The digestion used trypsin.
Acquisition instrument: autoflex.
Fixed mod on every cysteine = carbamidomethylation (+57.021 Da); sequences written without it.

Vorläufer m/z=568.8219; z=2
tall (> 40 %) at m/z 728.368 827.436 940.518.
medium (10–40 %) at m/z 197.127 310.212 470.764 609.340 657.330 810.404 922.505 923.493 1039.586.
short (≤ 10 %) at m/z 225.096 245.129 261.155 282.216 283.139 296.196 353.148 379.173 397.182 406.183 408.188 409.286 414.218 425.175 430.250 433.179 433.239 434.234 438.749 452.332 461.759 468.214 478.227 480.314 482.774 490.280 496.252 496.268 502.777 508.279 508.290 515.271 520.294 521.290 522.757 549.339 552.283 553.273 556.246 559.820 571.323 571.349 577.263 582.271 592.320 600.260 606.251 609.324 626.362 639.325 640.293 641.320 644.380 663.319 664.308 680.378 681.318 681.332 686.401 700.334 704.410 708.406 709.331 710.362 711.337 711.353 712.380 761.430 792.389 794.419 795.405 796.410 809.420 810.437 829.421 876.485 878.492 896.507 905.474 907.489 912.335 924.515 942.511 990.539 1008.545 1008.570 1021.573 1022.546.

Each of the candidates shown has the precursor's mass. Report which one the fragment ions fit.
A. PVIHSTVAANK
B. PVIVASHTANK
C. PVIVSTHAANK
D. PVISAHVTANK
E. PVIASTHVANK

(B)

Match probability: 0.99
Assigned peaks:
b2: 197.127
int(SH): 225.096
y2: 261.155
a3: 282.216
b3: 310.212
int(ASHT): 397.182
b4: 409.286
y8(2+): 414.218
y4: 433.239
b9(2+): 438.749
y9-H2O(2+): 461.759
y9(2+): 470.764
b5: 480.314
y10(2+): 520.294
b6-H2O: 549.339
y5-H2O: 552.283
y5-NH3: 553.273
parent-H2O(2+): 559.820
y6-H2O: 639.325
y6-NH3: 640.293
y6: 657.330
b7-H2O: 686.401
b7: 704.410
y7-H2O: 710.362
y7-NH3: 711.337
y7: 728.368
y8-H2O: 809.420
y8-NH3: 810.404
y8: 827.436
b9: 876.485
y9-H2O: 922.505
y9-NH3: 923.493
y9: 940.518
b10: 990.539
y10-H2O: 1021.573
y10-NH3: 1022.546
y10: 1039.586